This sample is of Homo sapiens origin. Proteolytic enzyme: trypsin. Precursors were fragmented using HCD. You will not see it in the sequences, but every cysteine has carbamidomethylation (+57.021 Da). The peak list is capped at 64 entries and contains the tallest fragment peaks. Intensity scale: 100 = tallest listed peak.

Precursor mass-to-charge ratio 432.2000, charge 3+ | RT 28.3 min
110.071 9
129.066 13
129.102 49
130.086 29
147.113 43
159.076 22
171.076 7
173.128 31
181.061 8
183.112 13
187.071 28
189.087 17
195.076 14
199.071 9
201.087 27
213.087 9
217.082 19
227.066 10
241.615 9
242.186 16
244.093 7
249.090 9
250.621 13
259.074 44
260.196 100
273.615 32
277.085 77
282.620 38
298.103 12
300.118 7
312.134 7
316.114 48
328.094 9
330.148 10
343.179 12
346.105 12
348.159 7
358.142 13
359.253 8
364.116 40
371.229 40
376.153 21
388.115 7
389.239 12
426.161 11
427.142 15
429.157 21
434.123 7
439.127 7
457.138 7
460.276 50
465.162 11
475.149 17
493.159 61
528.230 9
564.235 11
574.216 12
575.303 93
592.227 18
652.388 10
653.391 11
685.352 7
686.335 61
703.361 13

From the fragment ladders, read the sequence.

For the precursor at m/z 432.2000 in charge state 3+, the neutral mass is 1293.578 Da.

We read the y series from the C-terminus, starting from water plus a proton (19.018):
y1 147.113: +128.095 = K
y2 260.196: +113.083 = L/I
y3 389.239: +129.043 = E
y4 460.276: +71.037 = A
y5 575.303: +115.027 = D
y6 703.361: +128.058 = Q
Delta (MH+ - last y): 591.22 = an open gap

b ions read from the N-terminal end; the starting point is a proton (1.007):
b2 217.082: +216.075 = perhaps D + T, or E + S (order unknown)
b3 364.116: +147.034 = M(+15.99)
b4 493.159: +129.043 = E
b5 592.227: +99.068 = V

These singly charged ions give only part of the sequence: <216.075>M(+15.99)EVQDAELK. Leu and Ile weigh the same, so both are written L.

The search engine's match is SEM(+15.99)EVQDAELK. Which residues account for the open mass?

Gap 216.075 -> SE (216.075)
The peptide's calculated mass is 1293.576 Da.

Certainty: 99%
Explained peaks: {"129.102": "y1-H2O", "130.086": "y1-NH3", "147.113": "y1", "159.076": "int(DA-CO)", "187.071": "int(DA)", "189.087": "a2", "199.071": "b2-H2O", "201.087": "int(AE)", "217.082": "b2", "242.186": "y2-H2O", "244.093": "int(QD)", "249.090": "int(EM(+15.99)-CO)", "259.074": "int(EM(+15.99)-H2O)", "260.196": "y2", "277.085": "int(EM(+15.99))", "298.103": "int(DAE-H2O)", "300.118": "b3-CH4SO", "316.114": "int(DAE)", "343.179": "y6-H2O++", "346.105": "b3-H2O", "358.142": "int(M(+15.99)EV-H2O)", "364.116": "b3", "371.229": "y3-H2O", "376.153": "int(M(+15.99)EV)", "389.239": "y3", "460.276": "y4", "465.162": "a4", "475.149": "b4-H2O", "493.159": "b4", "528.230": "b5-CH4SO", "564.235": "a5", "574.216": "b5-H2O", "575.303": "y5", "592.227": "b5", "685.352": "y6-H2O", "686.335": "y6-NH3", "703.361": "y6"}